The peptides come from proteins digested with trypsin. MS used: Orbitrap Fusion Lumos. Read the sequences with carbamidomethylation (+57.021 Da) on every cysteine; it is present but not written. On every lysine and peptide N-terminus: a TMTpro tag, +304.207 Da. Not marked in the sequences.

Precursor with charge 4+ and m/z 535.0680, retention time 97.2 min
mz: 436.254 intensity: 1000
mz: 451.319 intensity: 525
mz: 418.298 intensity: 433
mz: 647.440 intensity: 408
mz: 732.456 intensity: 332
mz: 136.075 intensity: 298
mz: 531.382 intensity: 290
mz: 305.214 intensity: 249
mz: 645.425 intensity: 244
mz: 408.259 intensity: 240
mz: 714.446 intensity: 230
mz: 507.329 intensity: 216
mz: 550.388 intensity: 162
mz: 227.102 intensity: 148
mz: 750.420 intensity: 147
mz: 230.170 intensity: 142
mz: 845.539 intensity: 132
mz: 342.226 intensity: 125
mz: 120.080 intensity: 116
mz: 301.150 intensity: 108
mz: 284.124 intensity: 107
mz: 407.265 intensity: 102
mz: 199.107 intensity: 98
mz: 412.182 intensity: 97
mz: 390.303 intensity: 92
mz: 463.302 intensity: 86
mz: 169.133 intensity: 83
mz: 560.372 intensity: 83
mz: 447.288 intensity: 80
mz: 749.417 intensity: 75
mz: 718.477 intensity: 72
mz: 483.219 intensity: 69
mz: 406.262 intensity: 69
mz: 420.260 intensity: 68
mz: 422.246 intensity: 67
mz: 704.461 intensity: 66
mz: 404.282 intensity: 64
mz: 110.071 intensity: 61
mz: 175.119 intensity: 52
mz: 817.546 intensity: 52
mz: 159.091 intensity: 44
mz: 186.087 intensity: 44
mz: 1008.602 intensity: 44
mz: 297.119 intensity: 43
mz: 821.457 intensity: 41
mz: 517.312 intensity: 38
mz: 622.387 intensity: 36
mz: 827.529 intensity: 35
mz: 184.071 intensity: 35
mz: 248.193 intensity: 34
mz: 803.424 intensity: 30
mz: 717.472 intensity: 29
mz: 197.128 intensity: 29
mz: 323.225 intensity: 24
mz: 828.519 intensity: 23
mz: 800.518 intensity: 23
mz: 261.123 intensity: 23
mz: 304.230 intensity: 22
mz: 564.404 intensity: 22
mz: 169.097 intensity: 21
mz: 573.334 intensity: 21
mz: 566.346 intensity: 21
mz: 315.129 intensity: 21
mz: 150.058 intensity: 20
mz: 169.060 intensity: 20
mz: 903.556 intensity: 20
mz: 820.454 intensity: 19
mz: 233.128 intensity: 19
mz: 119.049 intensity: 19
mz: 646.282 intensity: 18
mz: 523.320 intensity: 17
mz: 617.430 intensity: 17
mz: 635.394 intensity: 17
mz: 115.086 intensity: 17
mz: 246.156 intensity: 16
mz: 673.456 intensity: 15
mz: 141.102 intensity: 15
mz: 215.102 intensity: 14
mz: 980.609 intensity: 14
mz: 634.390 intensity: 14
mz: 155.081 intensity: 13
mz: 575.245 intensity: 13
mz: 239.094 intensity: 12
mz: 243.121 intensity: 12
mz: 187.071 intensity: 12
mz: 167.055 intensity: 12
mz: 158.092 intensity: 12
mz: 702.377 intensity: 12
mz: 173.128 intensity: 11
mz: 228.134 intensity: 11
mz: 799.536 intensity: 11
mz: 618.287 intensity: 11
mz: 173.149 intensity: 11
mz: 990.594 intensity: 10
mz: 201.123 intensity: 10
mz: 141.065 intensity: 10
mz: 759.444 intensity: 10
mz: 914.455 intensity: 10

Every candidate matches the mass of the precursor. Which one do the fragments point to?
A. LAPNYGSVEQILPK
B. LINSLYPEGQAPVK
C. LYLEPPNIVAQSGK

B. Tally of matched b and y ions: 2 for A, 11 for B and 2 for C.

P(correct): 99%
Ions assigned:
136.075 → imm Y
141.102 → internal AP-CO
158.092 → internal GQ-CO
169.060 → internal EG-H2O
169.097 → internal AP
169.133 → internal PV-CO
173.128 → internal SL-CO
186.087 → internal GQ
187.071 → internal EG
197.128 → internal PV
199.107 → internal PE-CO
201.123 → internal SL
227.102 → internal PE
228.134 → internal IN
233.128 → internal YP-CO
261.123 → internal YP
284.124 → internal PEG
297.119 → internal EGQ-H2O
305.214 → intact tag
315.129 → internal EGQ
390.303 → a1
412.182 → internal PEGQ
418.298 → b1
451.319 → y1
483.219 → internal PEGQA
531.382 → b2
550.388 → y2
617.430 → a3
645.425 → b3
647.440 → y3
704.461 → a4
714.446 → b4-H2O
718.477 → y4
732.456 → b4
817.546 → a5
827.529 → b5-H2O
828.519 → b5-NH3
845.539 → b5
903.556 → y6
980.609 → a6
990.594 → b6-H2O
1008.602 → b6